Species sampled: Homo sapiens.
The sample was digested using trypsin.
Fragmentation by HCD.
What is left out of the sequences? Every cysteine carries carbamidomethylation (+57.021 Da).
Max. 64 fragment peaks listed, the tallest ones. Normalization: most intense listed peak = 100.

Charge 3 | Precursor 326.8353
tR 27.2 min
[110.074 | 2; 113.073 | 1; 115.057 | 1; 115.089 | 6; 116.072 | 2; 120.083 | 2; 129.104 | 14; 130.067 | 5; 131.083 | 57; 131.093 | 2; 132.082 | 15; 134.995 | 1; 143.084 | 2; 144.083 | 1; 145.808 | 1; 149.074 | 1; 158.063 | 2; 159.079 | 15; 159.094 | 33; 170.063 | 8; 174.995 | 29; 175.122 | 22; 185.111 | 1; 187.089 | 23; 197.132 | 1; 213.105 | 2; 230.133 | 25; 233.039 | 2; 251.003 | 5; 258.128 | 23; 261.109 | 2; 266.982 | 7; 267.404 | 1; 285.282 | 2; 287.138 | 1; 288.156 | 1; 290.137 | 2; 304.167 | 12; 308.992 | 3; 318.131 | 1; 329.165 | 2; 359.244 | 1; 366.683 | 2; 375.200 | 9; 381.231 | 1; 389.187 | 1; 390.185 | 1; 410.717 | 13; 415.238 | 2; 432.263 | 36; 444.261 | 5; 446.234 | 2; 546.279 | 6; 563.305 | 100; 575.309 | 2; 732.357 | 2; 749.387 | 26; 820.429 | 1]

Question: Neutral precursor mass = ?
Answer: That works out to 977.484 Da: (m/z − 1.00728) × 3.

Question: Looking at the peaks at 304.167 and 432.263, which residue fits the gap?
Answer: The gap comes to 128.096. The residue that fits is lysine (K), residue mass 128.095.

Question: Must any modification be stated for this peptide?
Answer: No, there is none to report.

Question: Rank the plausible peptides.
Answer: SAAWMKER (almost certain, 99%)

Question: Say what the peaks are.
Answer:
115.089	internal-AA-CO
131.083	a2
143.084	internal-AA
159.079	b2
159.094	Imm-W
175.122	y1
230.133	internal-AW-CO
258.128	internal-AW
287.138	y2-NH3
290.137	internal-WM-CO
304.167	y2
318.131	internal-WM
329.165	b6-H2O++
366.683	y5-NH3++
375.200	y5++
410.717	y6++
415.238	y3-NH3
432.263	y3
446.234	y7++
546.279	y4-NH3
563.305	y4
732.357	y5-NH3
749.387	y5
820.429	y6

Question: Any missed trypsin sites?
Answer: 1: after K6.